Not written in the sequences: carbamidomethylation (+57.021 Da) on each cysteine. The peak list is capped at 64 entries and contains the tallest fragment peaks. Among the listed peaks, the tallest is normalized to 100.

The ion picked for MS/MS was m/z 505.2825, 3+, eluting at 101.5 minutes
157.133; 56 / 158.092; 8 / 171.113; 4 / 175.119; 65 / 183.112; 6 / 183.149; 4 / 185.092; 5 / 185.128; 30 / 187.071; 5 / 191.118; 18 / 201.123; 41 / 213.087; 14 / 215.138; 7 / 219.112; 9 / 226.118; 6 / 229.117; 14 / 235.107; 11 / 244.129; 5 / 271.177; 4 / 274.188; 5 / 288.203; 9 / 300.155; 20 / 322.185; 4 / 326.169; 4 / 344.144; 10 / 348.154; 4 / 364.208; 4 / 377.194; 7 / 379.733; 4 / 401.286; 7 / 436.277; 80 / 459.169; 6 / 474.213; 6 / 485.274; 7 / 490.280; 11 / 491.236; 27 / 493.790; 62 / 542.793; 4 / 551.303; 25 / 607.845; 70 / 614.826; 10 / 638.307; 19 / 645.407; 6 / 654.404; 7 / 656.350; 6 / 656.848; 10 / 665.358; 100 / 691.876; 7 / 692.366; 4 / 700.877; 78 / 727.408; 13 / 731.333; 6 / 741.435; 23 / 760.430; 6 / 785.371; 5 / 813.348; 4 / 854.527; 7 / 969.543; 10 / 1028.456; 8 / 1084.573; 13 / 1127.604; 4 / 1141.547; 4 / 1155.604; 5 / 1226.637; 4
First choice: LADLDDLSNRLLR (confidence 0.99)
Chemical formula: C64H112N20O22
Calculated mass: 1512.8260 Da
Cleavages seen: 10 of 12
Organism: Ruegeria pomeroyi
Measured neutral mass: 1512.826 Da
Marked peaks: [(157.13, "a2+"), (158.09, "y1-NH3+"), (175.12, "y1+"), (183.11, "internal LS-H2O"), (185.13, "b2+"), (187.07, "internal AD"), (201.12, "internal LS"), (229.12, "internal DL"), (271.18, "y2-NH3+"), (288.20, "y2+"), (300.16, "b3+"), (344.14, "internal DLD"), (379.73, "y6++"), (401.29, "y3+"), (436.28, "y7++"), (459.17, "internal DLDD"), (485.27, "y8-NH3++"), (493.79, "y8++"), (542.79, "y9-NH3++"), (551.30, "y9++"), (607.85, "y10++"), (654.40, "y5-NH3+"), (656.35, "y11-H2O++"), (656.85, "y11-NH3++"), (665.36, "y11++"), (691.88, "y12-H2O++"), (692.37, "y12-NH3++"), (700.88, "y12++"), (741.44, "y6-NH3+"), (854.53, "y7-NH3+"), (969.54, "y8-NH3+"), (1084.57, "y9-NH3+"), (1226.64, "b11+")]

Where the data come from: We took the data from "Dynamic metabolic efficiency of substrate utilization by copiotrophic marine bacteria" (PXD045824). Species in the dataset: Alteromonas macleodii and Ruegeria pomeroyi DSS-3. Sample details: strain: DSS-3; material: cells; medium: glucose + acetate. Peptides were produced with trypsin as the protease. Source instrument: Orbitrap Fusion.